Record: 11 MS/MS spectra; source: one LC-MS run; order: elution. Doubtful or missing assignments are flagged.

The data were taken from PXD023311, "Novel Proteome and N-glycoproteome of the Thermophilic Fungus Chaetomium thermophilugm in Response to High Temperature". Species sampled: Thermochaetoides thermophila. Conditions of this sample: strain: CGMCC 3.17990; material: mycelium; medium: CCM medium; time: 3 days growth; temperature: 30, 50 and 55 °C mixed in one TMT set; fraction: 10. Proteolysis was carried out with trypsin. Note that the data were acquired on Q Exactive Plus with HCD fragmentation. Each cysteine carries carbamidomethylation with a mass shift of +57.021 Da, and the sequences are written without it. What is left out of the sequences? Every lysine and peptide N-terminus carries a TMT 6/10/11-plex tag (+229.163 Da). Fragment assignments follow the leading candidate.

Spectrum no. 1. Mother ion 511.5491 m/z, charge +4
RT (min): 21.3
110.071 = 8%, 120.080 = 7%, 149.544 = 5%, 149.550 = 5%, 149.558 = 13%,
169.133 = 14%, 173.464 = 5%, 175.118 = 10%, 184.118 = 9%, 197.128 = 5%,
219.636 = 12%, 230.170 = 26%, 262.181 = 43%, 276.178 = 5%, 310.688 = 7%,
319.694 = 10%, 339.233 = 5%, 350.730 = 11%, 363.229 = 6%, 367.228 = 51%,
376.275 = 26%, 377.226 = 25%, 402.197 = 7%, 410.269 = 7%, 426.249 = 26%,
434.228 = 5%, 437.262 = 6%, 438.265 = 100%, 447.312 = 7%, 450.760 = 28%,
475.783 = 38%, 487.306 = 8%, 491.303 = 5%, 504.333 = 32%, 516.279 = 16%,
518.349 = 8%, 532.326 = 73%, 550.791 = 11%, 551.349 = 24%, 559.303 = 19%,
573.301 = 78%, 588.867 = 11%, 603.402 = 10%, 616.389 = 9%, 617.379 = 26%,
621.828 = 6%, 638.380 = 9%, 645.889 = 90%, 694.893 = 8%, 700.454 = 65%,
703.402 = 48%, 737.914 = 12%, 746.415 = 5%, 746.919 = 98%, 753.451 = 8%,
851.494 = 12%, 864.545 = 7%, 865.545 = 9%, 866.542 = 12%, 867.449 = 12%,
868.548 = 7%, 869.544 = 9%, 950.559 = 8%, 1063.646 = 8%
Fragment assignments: [(376.275, "y1+"), (504.333, "y2+"), (603.402, "y3+"), (700.454, "y4+"), (350.730, "y4++"), (616.389, "b4+"), (753.451, "b5+"), (377.226, "b5++"), (450.760, "b6++"), (516.279, "b7++"), (573.301, "b8++"), (621.828, "b9++"), (487.306, "y2-NH3+"), (110.071, "imm(H)"), (120.080, "imm(F)"), (230.170, "intact tag")]
Rank 1: VVSTHFMNPVPVQK selected as M+2
Certainty: 99%
Lower-ranked matches: none
Chemical formula: C88[13C]8H155N21[15N]2O23S
Backbone bonds with an ion: 10 of 13
Protein: 3-hydroxybutyryl-CoA dehydrogenase-like protein (CTHT_0029120, G0S824)
Taxon: Chaetomium thermophilum
Observed mass: 2042.167 Da (M+2 peak)

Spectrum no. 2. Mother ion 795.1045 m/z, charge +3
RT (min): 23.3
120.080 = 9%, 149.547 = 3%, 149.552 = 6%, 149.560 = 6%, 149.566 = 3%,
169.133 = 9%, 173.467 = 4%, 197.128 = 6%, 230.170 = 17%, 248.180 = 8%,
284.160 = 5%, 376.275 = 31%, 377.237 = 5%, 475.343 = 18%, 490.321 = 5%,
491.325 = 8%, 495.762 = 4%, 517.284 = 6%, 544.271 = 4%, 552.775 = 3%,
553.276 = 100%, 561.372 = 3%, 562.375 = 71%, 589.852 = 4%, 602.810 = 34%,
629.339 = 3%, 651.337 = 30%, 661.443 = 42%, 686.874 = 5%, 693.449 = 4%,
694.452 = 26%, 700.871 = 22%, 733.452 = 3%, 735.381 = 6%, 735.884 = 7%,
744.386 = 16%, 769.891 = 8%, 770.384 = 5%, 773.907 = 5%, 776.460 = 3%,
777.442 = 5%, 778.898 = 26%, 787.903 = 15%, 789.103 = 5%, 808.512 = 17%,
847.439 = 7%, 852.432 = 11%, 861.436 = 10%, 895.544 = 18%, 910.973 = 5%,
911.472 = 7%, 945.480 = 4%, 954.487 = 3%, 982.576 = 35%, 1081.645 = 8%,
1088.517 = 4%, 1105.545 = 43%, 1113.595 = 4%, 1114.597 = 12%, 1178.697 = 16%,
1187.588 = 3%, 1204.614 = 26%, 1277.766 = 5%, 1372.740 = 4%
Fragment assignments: [(376.275, "y1+"), (475.343, "y2+"), (562.375, "y3+"), (661.443, "y4+"), (808.512, "y5+"), (895.544, "y6+"), (982.576, "y7+"), (1081.645, "y8+"), (1178.697, "y9+"), (589.852, "y9++"), (1277.766, "y10+"), (495.762, "b6++"), (1105.545, "b7+"), (553.276, "b7++"), (1204.614, "b8+"), (602.810, "b8++"), (651.337, "b9++"), (700.871, "b10++"), (744.386, "b11++"), (787.903, "b12++"), (861.436, "b13++"), (910.973, "b14++"), (954.487, "b15++"), (1088.517, "b7-NH3+"), (544.271, "b7-H2O++"), (1187.588, "b8-NH3+"), (735.381, "b11-H2O++"), (778.898, "b12-H2O++"), (852.432, "b13-H2O++"), (945.480, "b15-H2O++"), (789.103, "prec-NH3+++"), (169.133, "internal-VP-CO"), (197.128, "internal-VP"), (284.160, "internal-PVS"), (120.080, "imm(F)"), (230.170, "intact tag"), (735.884, "b11-H2O++ iso1"), (911.472, "b14++ iso1")]
Rank 1: SRPQYEDVPVSSFVSVK selected as M+1
Certainty: 99%
Lower-ranked matches: none
Chemical formula: C102[13C]8H174N24[15N]2O32
Backbone bonds with an ion: 11 of 16
Protein: Exo-beta-1,3-glucanase-like protein (CTHT_0021860, G0S3N2)
Taxon: Chaetomium thermophilum
Observed mass: 2382.292 Da (M+1 peak)

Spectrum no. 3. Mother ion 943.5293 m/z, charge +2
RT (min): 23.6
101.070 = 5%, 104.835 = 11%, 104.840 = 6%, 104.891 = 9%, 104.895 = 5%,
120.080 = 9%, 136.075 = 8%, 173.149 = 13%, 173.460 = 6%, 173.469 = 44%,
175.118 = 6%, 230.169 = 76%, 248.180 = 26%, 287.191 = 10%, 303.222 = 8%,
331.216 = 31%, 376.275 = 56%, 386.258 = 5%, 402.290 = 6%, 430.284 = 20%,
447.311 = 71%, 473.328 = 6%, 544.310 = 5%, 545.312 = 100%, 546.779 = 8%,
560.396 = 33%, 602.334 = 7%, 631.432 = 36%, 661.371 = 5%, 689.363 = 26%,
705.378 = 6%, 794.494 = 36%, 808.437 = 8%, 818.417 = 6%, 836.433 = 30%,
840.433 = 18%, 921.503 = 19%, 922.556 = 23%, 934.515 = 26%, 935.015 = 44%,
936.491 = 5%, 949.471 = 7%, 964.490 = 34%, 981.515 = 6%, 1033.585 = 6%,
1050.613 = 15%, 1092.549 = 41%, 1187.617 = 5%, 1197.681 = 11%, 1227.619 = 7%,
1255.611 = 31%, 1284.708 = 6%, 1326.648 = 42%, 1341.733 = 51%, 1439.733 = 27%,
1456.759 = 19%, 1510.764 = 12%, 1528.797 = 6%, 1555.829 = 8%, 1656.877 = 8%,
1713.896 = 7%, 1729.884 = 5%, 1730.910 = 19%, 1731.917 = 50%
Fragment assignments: [(376.275, "y1+"), (447.311, "y2+"), (560.396, "y3+"), (631.432, "y4+"), (794.494, "y5+"), (922.556, "y6+"), (1050.613, "y7+"), (1197.681, "y8+"), (1284.708, "y9+"), (1341.733, "y10+"), (1456.759, "y11+"), (1555.829, "y12+"), (331.216, "b1+"), (430.284, "b2+"), (545.312, "b3+"), (602.334, "b4+"), (689.363, "b5+"), (836.433, "b6+"), (964.490, "b7+"), (1092.549, "b8+"), (1255.611, "b9+"), (1326.648, "b10+"), (1439.733, "b11+"), (1510.764, "b12+"), (1033.585, "y7-NH3+"), (818.417, "b6-H2O+"), (303.222, "a1+"), (402.290, "a2+"), (661.371, "a5+"), (808.437, "a6+"), (936.491, "a7+"), (1227.619, "a9+"), (934.515, "prec-H2O++"), (935.015, "prec-NH3++"), (101.070, "imm(Q)"), (120.080, "imm(F)"), (136.075, "imm(Y)"), (230.169, "intact tag")]
Rank 1: TVDGSFQQYAIAK
Certainty: 90%
Lower-ranked matches: none
Chemical formula: C80[13C]8H138N18[15N]2O25
Precursor error: +4.7 ppm
Backbone bonds with an ion: 12 of 12
Protein: alcohol dehydrogenase (CTHT_0004620, G0RXX4)
Taxon: Chaetomium thermophilum
Observed mass: 1885.044 Da
Cleavage: one end was not made by the enzyme

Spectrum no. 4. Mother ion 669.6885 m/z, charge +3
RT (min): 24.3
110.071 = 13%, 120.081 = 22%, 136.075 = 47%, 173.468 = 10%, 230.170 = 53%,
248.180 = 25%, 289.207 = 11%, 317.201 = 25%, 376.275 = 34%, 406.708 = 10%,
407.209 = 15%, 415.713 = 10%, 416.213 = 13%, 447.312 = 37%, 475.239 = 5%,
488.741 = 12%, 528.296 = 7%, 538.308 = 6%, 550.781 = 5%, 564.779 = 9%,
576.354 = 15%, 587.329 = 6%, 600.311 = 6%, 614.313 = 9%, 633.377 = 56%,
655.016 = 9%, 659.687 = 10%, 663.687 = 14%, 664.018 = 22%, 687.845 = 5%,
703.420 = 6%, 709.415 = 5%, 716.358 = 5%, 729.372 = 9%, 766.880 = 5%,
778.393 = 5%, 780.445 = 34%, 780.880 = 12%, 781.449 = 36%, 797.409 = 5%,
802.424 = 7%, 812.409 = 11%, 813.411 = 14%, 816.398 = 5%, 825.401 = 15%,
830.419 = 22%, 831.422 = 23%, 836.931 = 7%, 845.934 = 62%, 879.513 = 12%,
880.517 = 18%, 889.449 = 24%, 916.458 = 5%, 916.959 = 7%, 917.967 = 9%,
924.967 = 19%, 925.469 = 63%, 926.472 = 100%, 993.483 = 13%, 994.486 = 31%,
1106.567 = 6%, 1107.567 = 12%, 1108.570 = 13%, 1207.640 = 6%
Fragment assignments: -
Rank 1: unassigned
Observed mass: 2006.044 Da

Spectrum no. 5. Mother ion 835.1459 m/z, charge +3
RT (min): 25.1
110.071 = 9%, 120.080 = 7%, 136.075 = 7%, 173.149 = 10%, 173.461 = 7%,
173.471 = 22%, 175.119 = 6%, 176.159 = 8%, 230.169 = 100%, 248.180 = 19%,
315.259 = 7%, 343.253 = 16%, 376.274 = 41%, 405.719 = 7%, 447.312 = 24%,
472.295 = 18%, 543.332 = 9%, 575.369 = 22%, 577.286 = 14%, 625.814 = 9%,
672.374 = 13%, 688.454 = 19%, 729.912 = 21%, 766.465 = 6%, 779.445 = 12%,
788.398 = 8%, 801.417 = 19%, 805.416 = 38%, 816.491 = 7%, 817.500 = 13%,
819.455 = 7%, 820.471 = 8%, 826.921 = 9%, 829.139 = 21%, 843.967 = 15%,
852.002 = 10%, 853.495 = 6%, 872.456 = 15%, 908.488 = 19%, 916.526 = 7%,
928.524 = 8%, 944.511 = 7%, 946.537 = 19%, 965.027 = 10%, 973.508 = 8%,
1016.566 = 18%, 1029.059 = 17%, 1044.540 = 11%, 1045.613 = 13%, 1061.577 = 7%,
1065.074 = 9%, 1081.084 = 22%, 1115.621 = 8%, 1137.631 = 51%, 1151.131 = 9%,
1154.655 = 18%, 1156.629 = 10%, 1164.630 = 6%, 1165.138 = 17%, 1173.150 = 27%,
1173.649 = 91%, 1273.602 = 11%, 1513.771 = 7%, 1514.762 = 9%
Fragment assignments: -
Rank 1: unknown
Observed mass: 2502.416 Da

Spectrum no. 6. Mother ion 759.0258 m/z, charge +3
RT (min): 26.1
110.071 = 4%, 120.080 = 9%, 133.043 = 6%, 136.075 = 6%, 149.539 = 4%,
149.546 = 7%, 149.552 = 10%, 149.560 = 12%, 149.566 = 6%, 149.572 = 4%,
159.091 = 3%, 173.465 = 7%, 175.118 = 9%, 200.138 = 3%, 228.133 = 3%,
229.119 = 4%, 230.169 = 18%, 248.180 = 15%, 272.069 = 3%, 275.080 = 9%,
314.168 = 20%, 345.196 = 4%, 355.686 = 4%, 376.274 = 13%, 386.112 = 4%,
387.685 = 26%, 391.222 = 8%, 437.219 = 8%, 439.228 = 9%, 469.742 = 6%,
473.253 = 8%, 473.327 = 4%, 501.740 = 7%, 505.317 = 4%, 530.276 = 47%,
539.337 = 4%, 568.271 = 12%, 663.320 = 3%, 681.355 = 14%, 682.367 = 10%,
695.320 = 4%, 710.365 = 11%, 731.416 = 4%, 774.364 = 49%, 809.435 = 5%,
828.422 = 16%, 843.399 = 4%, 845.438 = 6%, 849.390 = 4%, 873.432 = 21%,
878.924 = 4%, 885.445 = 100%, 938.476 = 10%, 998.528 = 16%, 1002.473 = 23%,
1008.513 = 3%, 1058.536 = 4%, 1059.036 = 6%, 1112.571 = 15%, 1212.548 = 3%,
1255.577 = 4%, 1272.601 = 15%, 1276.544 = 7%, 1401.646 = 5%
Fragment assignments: [(175.118, "y1+"), (439.228, "y3+"), (568.271, "y4+"), (681.355, "y5+"), (828.422, "y6+"), (885.445, "y7+"), (998.528, "y8+"), (1112.571, "y9+"), (1272.601, "y10+"), (1401.646, "y11+"), (345.196, "b1+"), (473.253, "b2+"), (530.276, "b3+"), (774.364, "b5+"), (873.432, "b6+"), (1002.473, "b7+"), (1276.544, "b9+"), (1255.577, "y10-NH3+"), (710.365, "b5-CH4SO+"), (809.435, "b6-CH4SO+"), (938.476, "b7-CH4SO+"), (1212.548, "b9-CH4SO+"), (845.438, "a6+"), (200.138, "internal-NI-CO"), (228.133, "internal-NI"), (229.119, "internal-VE"), (275.080, "internal-CN"), (120.080, "imm(F)"), (133.043, "imm(C(cam))"), (136.075, "imm(Y)"), (230.169, "intact tag")]
Rank 1: DQGPM[Oxidation]VECNIGFIETYR selected as M+1
Certainty: 99%
Lower-ranked matches: none
Chemical formula: C95[13C]4H153N24[15N]O32S2
Backbone bonds with an ion: 14 of 16
Protein: Dipeptidyl peptidase 3 (CTHT_0009590, G0S0D1)
Taxon: Chaetomium thermophilum
Observed mass: 2274.056 Da (M+1 peak)

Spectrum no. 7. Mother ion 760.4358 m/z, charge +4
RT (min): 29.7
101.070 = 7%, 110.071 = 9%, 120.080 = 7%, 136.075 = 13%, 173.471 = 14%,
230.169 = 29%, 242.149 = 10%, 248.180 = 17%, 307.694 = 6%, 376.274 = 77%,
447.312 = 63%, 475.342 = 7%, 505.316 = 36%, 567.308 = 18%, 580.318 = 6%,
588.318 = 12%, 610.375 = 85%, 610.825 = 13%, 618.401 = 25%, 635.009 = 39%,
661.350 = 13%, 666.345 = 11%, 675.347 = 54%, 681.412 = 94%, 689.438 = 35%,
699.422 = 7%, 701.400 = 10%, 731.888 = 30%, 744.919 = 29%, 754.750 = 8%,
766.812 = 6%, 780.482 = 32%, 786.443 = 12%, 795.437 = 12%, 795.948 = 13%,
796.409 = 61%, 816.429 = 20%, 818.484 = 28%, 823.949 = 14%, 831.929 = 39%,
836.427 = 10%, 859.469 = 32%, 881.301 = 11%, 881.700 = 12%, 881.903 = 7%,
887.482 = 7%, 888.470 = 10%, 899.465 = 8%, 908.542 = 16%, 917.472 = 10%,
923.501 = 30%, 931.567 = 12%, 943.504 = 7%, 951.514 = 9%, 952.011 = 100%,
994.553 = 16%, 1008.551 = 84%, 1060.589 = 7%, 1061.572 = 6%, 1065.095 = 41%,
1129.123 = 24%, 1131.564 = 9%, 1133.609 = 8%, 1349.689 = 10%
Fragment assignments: [(376.274, "y1+"), (447.312, "y2+"), (610.375, "y3+"), (681.412, "y4+"), (780.482, "y5+"), (908.542, "y6+"), (588.318, "b4+"), (701.400, "b5+"), (816.429, "b6+"), (917.472, "b7+"), (1131.564, "b9+"), (744.919, "b10++"), (795.437, "b11++"), (823.949, "b12++"), (859.469, "b13++"), (923.501, "b14++"), (952.011, "b15++"), (1008.551, "b16++"), (1065.095, "b17++"), (1129.123, "b18++"), (899.465, "b7-H2O+"), (786.443, "b11-H2O++"), (943.504, "b15-NH3++"), (242.149, "internal-LQ"), (101.070, "imm(Q)"), (136.075, "imm(Y)"), (230.169, "intact tag")]
Rank 1: AESALDTVDKTGAQGLLQVAYAK selected as M+2
Certainty: 99%
Lower-ranked matches: none
Chemical formula: C126[13C]12H229N30[15N]3O42
Backbone bonds with an ion: 18 of 22
Protein: Uncharacterized protein (CTHT_0022450, G0S439)
Taxon: Chaetomium thermophilum
Observed mass: 3037.714 Da (M+2 peak)

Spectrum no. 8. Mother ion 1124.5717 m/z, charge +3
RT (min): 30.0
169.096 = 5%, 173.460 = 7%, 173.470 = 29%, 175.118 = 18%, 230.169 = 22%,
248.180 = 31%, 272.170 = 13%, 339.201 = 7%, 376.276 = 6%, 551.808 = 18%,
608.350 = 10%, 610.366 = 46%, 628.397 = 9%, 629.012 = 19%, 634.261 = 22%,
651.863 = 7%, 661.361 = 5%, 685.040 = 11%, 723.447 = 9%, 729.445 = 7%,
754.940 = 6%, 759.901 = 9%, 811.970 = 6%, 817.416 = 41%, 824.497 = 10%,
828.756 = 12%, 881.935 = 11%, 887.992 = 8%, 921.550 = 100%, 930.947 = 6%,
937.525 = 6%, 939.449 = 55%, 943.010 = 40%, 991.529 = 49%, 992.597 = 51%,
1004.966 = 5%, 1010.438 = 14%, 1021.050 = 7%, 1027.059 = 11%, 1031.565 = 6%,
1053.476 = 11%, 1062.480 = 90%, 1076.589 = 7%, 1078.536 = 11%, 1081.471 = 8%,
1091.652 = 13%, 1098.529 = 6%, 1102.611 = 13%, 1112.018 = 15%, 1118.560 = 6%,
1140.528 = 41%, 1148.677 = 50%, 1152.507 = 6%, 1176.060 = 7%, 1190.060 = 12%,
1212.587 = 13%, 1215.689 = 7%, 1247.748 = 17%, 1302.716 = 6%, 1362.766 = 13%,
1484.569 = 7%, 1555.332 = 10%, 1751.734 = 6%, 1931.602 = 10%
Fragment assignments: [(175.118, "y1+"), (272.170, "y2+"), (610.366, "y5+"), (723.447, "y6+"), (824.497, "y7+"), (921.550, "y8+"), (1091.652, "y10+"), (1148.677, "y11+"), (1247.748, "y12+"), (1362.766, "y13+"), (628.397, "b3+"), (729.445, "b4+"), (1102.611, "b7+"), (551.808, "b7++"), (1215.689, "b8+"), (608.350, "b8++"), (1302.716, "b9+"), (651.863, "b9++"), (759.901, "b11++"), (817.416, "b12++"), (881.935, "b13++"), (939.449, "b14++"), (1004.966, "b15++"), (1062.480, "b16++"), (1112.018, "b17++"), (1140.528, "b18++"), (1190.060, "b19++"), (1053.476, "b16-H2O++"), (1118.560, "prec-NH3+++"), (169.096, "internal-AP"), (339.201, "internal-PIQ"), (230.169, "intact tag")]
Rank 1: RIETPFELSSEDEDMDVGVAPTLPIQPR selected as M+1
Certainty: 99%
Lower-ranked matches: none
Chemical formula: C144[13C]4H237N36[15N]O50S
Backbone bonds with an ion: 20 of 27
Protein: Glutamine-dependent NAD(+) synthetase (CTHT_0066730, G0SGL2)
Taxon: Chaetomium thermophilum
Observed mass: 3370.693 Da (M+1 peak)

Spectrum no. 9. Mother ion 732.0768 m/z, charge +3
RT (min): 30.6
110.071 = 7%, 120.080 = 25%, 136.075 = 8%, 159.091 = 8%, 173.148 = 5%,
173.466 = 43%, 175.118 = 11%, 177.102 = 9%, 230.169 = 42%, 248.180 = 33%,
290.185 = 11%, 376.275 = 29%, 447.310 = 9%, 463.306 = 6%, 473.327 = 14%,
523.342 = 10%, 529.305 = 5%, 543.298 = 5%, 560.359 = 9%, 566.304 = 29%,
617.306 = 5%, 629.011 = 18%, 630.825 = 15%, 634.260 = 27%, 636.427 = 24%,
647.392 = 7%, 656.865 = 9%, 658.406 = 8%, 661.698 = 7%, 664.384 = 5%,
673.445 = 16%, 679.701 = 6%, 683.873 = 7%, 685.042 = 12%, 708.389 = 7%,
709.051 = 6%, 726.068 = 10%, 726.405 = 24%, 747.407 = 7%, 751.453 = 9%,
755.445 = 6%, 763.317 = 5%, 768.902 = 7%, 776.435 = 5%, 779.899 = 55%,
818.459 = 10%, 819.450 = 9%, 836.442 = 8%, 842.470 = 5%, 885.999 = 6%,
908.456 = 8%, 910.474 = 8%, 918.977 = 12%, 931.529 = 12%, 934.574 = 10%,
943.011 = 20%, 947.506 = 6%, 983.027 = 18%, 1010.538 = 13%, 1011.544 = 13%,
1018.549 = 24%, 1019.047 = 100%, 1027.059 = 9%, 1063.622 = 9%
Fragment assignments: [(376.275, "y1+"), (523.342, "y2+"), (636.427, "y3+"), (751.453, "y4+"), (630.825, "y8++"), (947.506, "y11++"), (934.574, "b4+"), (543.298, "b5++"), (656.865, "b7++"), (779.899, "b9++"), (836.442, "b10++"), (726.068, "prec-H2O+++"), (726.405, "prec-NH3+++"), (120.080, "imm(F)"), (230.169, "intact tag")]
Rank 1: AKFEELNMDLFK with a sodium ion in place of a proton (+21.982 Da) (unlocalised)
Certainty: 90%
Lower-ranked matches: none
Protein: Endoplasmic reticulum chaperone BiP (CTHT_0044200, G0S916)
Taxon: Chaetomium thermophilum
Observed mass: 2193.209 Da

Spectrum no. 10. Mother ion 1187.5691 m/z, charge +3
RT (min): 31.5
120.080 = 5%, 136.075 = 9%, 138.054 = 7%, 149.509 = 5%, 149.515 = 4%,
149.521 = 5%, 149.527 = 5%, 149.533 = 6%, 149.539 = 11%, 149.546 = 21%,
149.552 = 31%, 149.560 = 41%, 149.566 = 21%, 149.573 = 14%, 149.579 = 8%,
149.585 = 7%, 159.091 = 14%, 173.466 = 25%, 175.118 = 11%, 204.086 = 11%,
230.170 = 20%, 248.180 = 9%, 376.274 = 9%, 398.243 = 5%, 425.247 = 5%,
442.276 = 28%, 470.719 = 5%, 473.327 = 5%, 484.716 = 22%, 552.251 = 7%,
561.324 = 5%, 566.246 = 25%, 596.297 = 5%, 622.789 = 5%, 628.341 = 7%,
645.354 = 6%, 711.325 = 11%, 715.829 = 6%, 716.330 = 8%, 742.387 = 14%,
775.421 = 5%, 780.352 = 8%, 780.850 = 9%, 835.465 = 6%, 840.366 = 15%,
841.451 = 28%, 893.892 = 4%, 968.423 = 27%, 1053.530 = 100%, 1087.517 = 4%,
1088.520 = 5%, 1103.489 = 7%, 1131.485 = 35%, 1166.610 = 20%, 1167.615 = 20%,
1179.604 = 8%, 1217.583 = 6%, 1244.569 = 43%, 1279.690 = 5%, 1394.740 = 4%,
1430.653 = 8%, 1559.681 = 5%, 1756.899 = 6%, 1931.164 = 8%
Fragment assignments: [(175.118, "y1+"), (442.276, "y4+"), (628.341, "y6+"), (742.387, "y7+"), (841.451, "y8+"), (1053.530, "y10+"), (1166.610, "y11+"), (1279.690, "y12+"), (596.297, "b3+"), (711.325, "b4+"), (840.366, "b5+"), (968.423, "b6+"), (484.716, "b6++"), (1131.485, "b7+"), (566.246, "b7++"), (1244.569, "b8+"), (622.789, "b8++"), (1430.653, "b9+"), (715.829, "b9++"), (1559.681, "b10+"), (780.352, "b10++"), (425.247, "y4-NH3+"), (893.892, "b13-H2O++"), (1103.489, "a7+"), (120.080, "imm(F)"), (136.075, "imm(Y)"), (159.091, "imm(W)"), (230.170, "intact tag"), (716.330, "b9++ iso1"), (780.850, "b10++ iso1"), (1167.615, "y11+ iso1")]
Rank 1: HNDDEQYIWESSAGGTFNIIPDVNGEPLGR selected as M+1
Certainty: 85%
Lower-ranked matches: HNDDEQYIWESSAGGTFN[Deamidated]IIPDVNGEPLGR (15%)
A deamidated peptide is hard to tell from a heavier isotope of the unmodified one.
Chemical formula: C153[13C]4H232N41[15N]O53
Backbone bonds with an ion: 16 of 29
Protein: Heat shock protein hsp90-like protein (CTHT_0068330, G0SH15)
Taxon: Chaetomium thermophilum
Observed mass: 3559.685 Da (M+1 peak)

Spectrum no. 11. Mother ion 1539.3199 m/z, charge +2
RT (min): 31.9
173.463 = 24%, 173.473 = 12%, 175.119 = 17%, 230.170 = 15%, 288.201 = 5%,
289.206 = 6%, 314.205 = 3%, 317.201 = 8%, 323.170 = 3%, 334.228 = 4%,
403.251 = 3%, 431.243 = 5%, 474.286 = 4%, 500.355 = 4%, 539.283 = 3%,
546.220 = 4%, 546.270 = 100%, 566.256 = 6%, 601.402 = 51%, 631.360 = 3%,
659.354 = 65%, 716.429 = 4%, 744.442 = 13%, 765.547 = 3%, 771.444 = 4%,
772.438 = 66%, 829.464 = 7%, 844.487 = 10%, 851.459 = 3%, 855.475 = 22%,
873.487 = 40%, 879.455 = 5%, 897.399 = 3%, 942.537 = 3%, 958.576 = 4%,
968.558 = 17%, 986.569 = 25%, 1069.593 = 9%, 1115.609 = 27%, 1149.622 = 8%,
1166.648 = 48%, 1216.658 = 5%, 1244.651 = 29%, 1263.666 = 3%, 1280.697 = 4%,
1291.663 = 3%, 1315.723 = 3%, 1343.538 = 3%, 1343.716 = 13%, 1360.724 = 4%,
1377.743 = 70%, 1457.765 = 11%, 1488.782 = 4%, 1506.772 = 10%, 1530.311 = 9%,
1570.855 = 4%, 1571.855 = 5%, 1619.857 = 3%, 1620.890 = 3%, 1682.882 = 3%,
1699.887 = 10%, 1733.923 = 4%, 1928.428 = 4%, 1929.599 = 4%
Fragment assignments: [(175.119, "y1+"), (288.201, "y2+"), (500.355, "y4+"), (601.402, "y5+"), (716.429, "y6+"), (844.487, "y8+"), (1069.593, "y10+"), (1166.648, "y11+"), (1280.697, "y12+"), (1377.743, "y13+"), (1506.772, "y14+"), (1619.857, "y15+"), (1733.923, "y16+"), (317.201, "b1+"), (431.243, "b2+"), (546.270, "b3+"), (659.354, "b4+"), (772.438, "b5+"), (873.487, "b6+"), (986.569, "b7+"), (1115.609, "b8+"), (1244.651, "b9+"), (1343.716, "b10+"), (1457.765, "b11+"), (1570.855, "b12+"), (1699.887, "b13+"), (1149.622, "y11-NH3+"), (1263.666, "y12-NH3+"), (1360.724, "y13-NH3+"), (1488.782, "y14-H2O+"), (855.475, "b6-H2O+"), (968.558, "b7-H2O+"), (289.206, "a1+"), (403.251, "a2+"), (631.360, "a4+"), (744.442, "a5+"), (958.576, "a7+"), (1216.658, "a9+"), (1315.723, "a10+"), (1530.311, "prec-NH3++"), (314.205, "internal-TLV"), (323.170, "internal-PPQ"), (566.256, "internal-PPQAGD"), (230.170, "intact tag"), (1571.855, "b12+ iso1")]
Rank 1: SNDLITIEEVNLEPNPPQAGDTLVIR selected as M+1
Certainty: 99%
Lower-ranked matches: none
Chemical formula: C131[13C]4H223N34[15N]O46
Backbone bonds with an ion: 22 of 25
Protein: Phosphatidylglycerol/phosphatidylinositol transfer protein (CTHT_0030370, G0S3R7)
Taxon: Chaetomium thermophilum
Observed mass: 3076.625 Da (M+1 peak)